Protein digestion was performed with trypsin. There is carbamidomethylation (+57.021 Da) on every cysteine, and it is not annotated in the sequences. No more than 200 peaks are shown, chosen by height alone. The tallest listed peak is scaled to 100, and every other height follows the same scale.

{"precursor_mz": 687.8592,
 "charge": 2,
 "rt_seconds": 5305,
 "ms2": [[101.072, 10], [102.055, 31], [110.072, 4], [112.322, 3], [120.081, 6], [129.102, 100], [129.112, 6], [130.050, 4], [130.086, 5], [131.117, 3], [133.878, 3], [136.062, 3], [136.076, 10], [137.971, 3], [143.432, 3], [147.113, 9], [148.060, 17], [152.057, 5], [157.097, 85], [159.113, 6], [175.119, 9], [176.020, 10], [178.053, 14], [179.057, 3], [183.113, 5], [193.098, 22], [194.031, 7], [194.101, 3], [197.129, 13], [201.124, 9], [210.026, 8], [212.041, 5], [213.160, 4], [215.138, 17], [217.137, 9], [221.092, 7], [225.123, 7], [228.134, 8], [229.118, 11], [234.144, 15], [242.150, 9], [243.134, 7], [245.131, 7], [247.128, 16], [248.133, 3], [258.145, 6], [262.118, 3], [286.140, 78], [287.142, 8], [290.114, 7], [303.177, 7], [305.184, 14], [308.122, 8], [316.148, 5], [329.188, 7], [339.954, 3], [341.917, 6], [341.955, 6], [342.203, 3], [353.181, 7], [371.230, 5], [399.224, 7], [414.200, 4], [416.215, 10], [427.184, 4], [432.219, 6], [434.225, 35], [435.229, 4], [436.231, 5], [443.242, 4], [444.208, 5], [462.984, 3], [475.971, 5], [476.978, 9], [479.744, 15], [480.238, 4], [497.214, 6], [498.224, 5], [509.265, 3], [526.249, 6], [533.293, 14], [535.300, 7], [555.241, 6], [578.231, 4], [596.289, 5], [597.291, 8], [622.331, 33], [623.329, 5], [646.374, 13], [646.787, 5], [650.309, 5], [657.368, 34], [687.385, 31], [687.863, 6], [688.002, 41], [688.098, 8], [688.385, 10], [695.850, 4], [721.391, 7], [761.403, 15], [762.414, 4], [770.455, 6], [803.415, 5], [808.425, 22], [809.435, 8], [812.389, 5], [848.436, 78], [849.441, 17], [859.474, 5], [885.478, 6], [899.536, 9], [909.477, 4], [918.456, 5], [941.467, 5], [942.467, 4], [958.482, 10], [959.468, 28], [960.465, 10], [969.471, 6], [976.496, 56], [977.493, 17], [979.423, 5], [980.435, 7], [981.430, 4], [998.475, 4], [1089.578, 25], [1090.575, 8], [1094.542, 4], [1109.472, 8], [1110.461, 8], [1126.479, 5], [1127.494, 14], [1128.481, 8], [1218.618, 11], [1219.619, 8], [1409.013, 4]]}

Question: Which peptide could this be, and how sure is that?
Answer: GVEIQSDLVEASK, almost certain

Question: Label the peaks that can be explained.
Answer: 129.102 a_2, 157.097 b_2, 848.436 y_8, 286.140 b_3, 976.496 y_9, 434.225 y_4, 102.055 E immonium, 959.468 y_9-17, 1089.578 y_10, 849.441 y_8 13C, 977.493 y_9 13C, 215.138 int. EI-28, 761.403 y_7, 479.744 y_9-18^2+, 234.144 y_2, 533.293 y_5, 305.184 y_3, 646.374 y_6, 229.118 int. VE, 1218.618 y_11, 960.465 y_9-17 13C, 416.215 y_4-18, 958.482 y_9-18, 101.072 Q immonium, 147.113 y_1, 201.124 int. VE-28, 242.150 int. IQ, 1219.619 y_11 13C, 597.291 b_6-17, 1090.575 y_10 13C, 287.142 b_3 13C, 225.123 int. EI-18, 243.134 int. EI, 399.224 b_4, 258.145 a_3, 687.863 p^2+, 371.230 a_4, 130.086 y_1-17, 444.208 int. IQSD, 316.148 int. SDL, 435.229 y_4 13C, 213.160 int. LV, 480.238 y_9-17^2+, 342.203 int. VEI

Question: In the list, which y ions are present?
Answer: y1, y2, y3, y4, y5, y6, y7, y8, y9, y10 and y11.